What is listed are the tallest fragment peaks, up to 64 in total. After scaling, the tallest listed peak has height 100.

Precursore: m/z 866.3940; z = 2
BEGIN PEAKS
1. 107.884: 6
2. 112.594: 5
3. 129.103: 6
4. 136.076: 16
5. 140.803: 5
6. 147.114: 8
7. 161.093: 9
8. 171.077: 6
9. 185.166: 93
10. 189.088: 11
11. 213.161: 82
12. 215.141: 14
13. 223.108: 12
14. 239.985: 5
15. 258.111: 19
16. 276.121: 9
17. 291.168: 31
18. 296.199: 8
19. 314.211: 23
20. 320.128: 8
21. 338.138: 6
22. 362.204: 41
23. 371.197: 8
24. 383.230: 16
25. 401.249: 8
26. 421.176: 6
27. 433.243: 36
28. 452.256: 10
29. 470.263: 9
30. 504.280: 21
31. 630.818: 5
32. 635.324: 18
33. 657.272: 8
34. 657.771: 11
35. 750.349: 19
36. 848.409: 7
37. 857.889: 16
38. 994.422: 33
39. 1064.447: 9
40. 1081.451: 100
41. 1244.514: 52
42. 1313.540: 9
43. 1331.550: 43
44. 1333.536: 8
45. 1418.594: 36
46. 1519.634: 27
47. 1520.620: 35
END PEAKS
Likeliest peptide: VLTSSYSEDDMAAAGSK (99%)
Modifications: none
Monoisotopic mass: 1730.7669 Da
Intensity explained: 87%
Bonds covered: 13 of 16
Protein: HTH-type transcriptional regulator CysL (DEACI_0455, A0A8S0XAH7)
Protein positions: 305-321
Order not shown by the fragments: V1-L2, E8-D9, G15-S16
Assignments:
BEGIN PEAKS
1. 107.884: 6 (none)
2. 112.594: 5 (none)
3. 129.103: 6 (y1-H2O)
4. 136.076: 16 (Y immonium)
5. 140.803: 5 (none)
6. 147.114: 8 (y1)
7. 161.093: 9 (int TS-CO)
8. 171.077: 6 (int TS-H2O)
9. 185.166: 93 (a2)
10. 189.088: 11 (int TS)
11. 213.161: 82 (b2)
12. 215.141: 14 (int LT)
13. 223.108: 12 (none)
14. 239.985: 5 (none)
15. 258.111: 19 (int TSS-H2O)
16. 276.121: 9 (int TSS)
17. 291.168: 31 (y3)
18. 296.199: 8 (b3-H2O)
19. 314.211: 23 (b3)
20. 320.128: 8 (int SSY-H2O)
21. 338.138: 6 (int SSY)
22. 362.204: 41 (y4)
23. 371.197: 8 (none)
24. 383.230: 16 (b4-H2O)
25. 401.249: 8 (none)
26. 421.176: 6 (none)
27. 433.243: 36 (y5)
28. 452.256: 10 (none)
29. 470.263: 9 (b5-H2O)
30. 504.280: 21 (y6)
31. 630.818: 5 (none)
32. 635.324: 18 (y7)
33. 657.272: 8 (y13-H2O²⁺)
34. 657.771: 11 (y13-NH3²⁺)
35. 750.349: 19 (y8)
36. 848.409: 7 (none)
37. 857.889: 16 (prec-NH3²⁺)
38. 994.422: 33 (y10)
39. 1064.447: 9 (none)
40. 1081.451: 100 (y11)
41. 1244.514: 52 (y12)
42. 1313.540: 9 (y13-H2O)
43. 1331.550: 43 (y13)
44. 1333.536: 8 (none)
45. 1418.594: 36 (y14)
46. 1519.634: 27 (y15)
47. 1520.620: 35 (none)
END PEAKS

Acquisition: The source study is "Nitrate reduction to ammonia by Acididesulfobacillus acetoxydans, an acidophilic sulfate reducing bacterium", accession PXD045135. Organism of origin: Acididesulfobacillus acetoxydans. Sample details: strain: DSM 29876; material: cells; medium: anoxic basal medium with glycerol and yeast extract; time: mid-exponential phase; treatment: nitrate as electron acceptor (20 mM nitrate). Protease: trypsin. The peptide ions were fragmented by HCD; the mass spectrometer was Orbitrap Exploris 480.